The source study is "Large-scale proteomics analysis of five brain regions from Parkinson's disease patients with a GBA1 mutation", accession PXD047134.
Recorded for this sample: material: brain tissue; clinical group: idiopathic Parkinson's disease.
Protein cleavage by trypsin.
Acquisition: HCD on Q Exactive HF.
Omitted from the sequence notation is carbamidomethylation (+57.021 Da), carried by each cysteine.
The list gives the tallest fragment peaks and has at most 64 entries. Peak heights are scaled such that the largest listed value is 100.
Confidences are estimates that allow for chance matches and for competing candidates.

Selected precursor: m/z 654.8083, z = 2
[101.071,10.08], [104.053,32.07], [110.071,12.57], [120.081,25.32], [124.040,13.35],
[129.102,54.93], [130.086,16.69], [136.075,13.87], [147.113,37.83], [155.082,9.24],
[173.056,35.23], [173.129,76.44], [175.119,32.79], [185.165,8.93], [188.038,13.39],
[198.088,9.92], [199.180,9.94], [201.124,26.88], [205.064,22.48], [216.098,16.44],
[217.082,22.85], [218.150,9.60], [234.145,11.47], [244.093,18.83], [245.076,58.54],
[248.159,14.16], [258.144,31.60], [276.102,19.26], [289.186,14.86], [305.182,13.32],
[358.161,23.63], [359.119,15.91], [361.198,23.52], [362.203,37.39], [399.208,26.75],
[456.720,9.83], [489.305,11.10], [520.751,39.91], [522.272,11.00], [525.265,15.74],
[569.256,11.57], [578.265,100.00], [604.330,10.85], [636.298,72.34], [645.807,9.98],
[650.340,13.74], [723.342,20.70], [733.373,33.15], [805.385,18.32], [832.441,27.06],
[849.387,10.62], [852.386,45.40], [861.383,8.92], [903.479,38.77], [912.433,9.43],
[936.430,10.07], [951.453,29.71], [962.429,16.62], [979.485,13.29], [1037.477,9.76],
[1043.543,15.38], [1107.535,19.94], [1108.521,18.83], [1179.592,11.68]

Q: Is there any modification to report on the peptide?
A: No modifications to list.

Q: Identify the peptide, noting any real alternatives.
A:
* DELVEFQEGSR, probability 0.99

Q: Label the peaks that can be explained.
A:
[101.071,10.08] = immonium Q, [104.053,32.07] = n/a, [110.071,12.57] = n/a, [120.081,25.32] = immonium F, [124.040,13.35] = n/a,
[129.102,54.93] = n/a, [130.086,16.69] = n/a, [136.075,13.87] = n/a, [147.113,37.83] = n/a, [155.082,9.24] = n/a,
[173.056,35.23] = n/a, [173.129,76.44] = n/a, [175.119,32.79] = y1, [185.165,8.93] = n/a, [188.038,13.39] = n/a,
[198.088,9.92] = n/a, [199.180,9.94] = n/a, [201.124,26.88] = n/a, [205.064,22.48] = n/a, [216.098,16.44] = n/a,
[217.082,22.85] = a2, [218.150,9.60] = n/a, [234.145,11.47] = n/a, [244.093,18.83] = n/a, [245.076,58.54] = b2,
[248.159,14.16] = n/a, [258.144,31.60] = n/a, [276.102,19.26] = n/a, [289.186,14.86] = n/a, [305.182,13.32] = n/a,
[358.161,23.63] = b3, [359.119,15.91] = n/a, [361.198,23.52] = n/a, [362.203,37.39] = n/a, [399.208,26.75] = n/a,
[456.720,9.83] = n/a, [489.305,11.10] = n/a, [520.751,39.91] = n/a, [522.272,11.00] = n/a, [525.265,15.74] = n/a,
[569.256,11.57] = n/a, [578.265,100.00] = n/a, [604.330,10.85] = n/a, [636.298,72.34] = n/a, [645.807,9.98] = prec-H2O^2,
[650.340,13.74] = n/a, [723.342,20.70] = y6, [733.373,33.15] = n/a, [805.385,18.32] = n/a, [832.441,27.06] = n/a,
[849.387,10.62] = n/a, [852.386,45.40] = y7, [861.383,8.92] = n/a, [903.479,38.77] = n/a, [912.433,9.43] = n/a,
[936.430,10.07] = n/a, [951.453,29.71] = y8, [962.429,16.62] = n/a, [979.485,13.29] = n/a, [1037.477,9.76] = n/a,
[1043.543,15.38] = n/a, [1107.535,19.94] = n/a, [1108.521,18.83] = n/a, [1179.592,11.68] = n/a
Another precursor seems to contribute: SLGM[+15.9949]AVEDTVAAK [z=2] - y1 147.113, b2 201.124, y2 218.150, b3 258.144, y3 289.186, y5 489.305, y6 604.330, y7 733.373, y8 832.441, y9 903.479, y11 1107.535